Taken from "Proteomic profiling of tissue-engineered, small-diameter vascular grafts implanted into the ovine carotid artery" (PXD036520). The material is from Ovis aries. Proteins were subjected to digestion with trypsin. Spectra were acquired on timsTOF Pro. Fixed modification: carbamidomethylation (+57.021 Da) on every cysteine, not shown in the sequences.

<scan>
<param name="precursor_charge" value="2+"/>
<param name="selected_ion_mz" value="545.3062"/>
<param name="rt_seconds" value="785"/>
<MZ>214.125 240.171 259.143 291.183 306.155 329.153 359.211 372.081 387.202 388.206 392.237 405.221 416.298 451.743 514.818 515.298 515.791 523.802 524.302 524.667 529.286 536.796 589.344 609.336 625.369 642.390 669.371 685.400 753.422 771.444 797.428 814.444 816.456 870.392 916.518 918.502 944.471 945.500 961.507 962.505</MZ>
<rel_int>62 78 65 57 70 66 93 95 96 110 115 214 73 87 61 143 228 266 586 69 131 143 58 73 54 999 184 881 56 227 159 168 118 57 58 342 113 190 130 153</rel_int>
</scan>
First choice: K[Carbamyl]FEPEKLR - 0.20; KFEPEK[Carbamyl]LR - 0.15; another sequence or form - 0.65
Peak assignments (first sequence):
y3 416.30
y5 642.39
y6 771.44
y7 918.50
y5-NH3 625.37
y6-H2O 753.42
b5-NH3++ 329.15
a2 291.18
prec-NH3++ 536.80